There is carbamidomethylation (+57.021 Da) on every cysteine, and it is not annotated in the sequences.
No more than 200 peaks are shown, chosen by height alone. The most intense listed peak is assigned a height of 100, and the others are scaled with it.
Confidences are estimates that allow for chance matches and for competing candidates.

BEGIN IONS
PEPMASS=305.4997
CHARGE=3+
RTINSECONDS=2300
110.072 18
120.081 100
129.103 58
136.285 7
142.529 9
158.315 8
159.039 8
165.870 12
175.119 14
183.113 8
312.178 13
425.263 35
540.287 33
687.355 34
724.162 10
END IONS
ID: AGVFDIHR - 99%
Formula: C41H63N13O11 | Matched intensity: 67% | Backbone bonds with an ion: 5 of 7 | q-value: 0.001 | Protein: Cytochrome P450 (PV946_10310, A0AAP3YFF8) | Location: 328-335 | Observed mass: 913.477 Da
Fragment assignments:
110.072	H immonium
120.081	F immonium
175.119	y1
312.178	y2
425.263	y3
540.287	y4
687.355	y5

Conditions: Species of origin: Bacillus amyloliquefaciens. Culture supernatant proteins precipitated with ammonium sulfate, FASP digestion with trypsin, C18 desalting; nanoLC-MS/MS on C18 (60 min gradient) with Q Exactive, positive mode, data-dependent top10 HCD. Sample conditions: strain: Ba168 (CGMCC 6462); material: culture supernatant proteins; medium: inorganic nitrogen medium (glucose, ammonium sulfate); time: 72 h; extract: ammonium sulfate precipitate, tryptic digest. The peptides result from digestion with trypsin. For these measurements the instrument was Q Exactive.